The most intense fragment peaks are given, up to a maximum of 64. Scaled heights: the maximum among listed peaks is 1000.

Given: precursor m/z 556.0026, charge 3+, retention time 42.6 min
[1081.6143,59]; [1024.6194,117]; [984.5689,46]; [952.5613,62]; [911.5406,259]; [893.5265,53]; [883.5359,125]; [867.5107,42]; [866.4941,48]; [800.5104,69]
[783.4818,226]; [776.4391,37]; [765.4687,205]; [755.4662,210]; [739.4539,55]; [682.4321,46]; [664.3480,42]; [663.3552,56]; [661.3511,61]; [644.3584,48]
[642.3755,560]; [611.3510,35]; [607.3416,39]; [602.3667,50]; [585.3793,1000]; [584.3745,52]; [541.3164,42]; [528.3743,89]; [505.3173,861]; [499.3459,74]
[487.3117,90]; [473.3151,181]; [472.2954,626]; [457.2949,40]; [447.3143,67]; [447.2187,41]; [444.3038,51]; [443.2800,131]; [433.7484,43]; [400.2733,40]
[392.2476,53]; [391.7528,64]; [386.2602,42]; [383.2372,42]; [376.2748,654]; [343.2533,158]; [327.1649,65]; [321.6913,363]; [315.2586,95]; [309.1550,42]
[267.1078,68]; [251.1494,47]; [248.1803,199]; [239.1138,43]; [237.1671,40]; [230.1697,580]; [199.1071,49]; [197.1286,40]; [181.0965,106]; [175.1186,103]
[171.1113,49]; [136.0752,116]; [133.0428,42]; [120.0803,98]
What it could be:
1. [+229.1629]-IELPTQLHEK[+229.1629], 0.99
Modifications: a TMT 6/10/11-plex tag on the N-terminus and a TMT 6/10/11-plex tag on K10
Elemental formula: C70[13C]8H130N16[15N]2O21
Monoisotopic mass: 1664.9867 Da
Explained intensity: 75%
Precursor neutral mass: 1664.986 Da
Residues whose order the peaks leave open: none
Fragment matches: b3 at 585.3793; y2 at 505.3173; y1 at 376.2748; b2 at 472.2954; tag ion at 230.1697; y3 at 642.3755; y3 2+ at 321.6913; b6 at 911.5406; b5 at 783.4818; y4 at 755.4662; b5-H2O at 765.4687; b1 at 343.2533; b7 at 1024.6194; int(PT-H2O) at 181.0965; a1 at 315.2586; y2-H2O at 487.3117; int(HE) at 267.1078; int(PTQ) at 327.1649; y7 at 1081.6143; b6-H2O at 893.5265; a2 at 444.3038; int(PT-CO) at 171.1113; int(PT) at 199.1071; y5-NH3 at 866.4941; int(LH) at 251.1494; y6 at 984.5689; b4 at 682.4321; y5-NH3 2+ at 433.7484; int(HE-CO) at 239.1138; y7 2+ at 541.3164; int(PTQ-H2O) at 309.1550

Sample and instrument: The sample comes from Homo sapiens. Recorded for this sample: strain: SaOS-2; material: osteosarcoma cells; tmt mix: MST4 overexpression and empty vector control, three replicates each. Protease for the digest: trypsin. Run on Orbitrap Fusion, fragmented with HCD.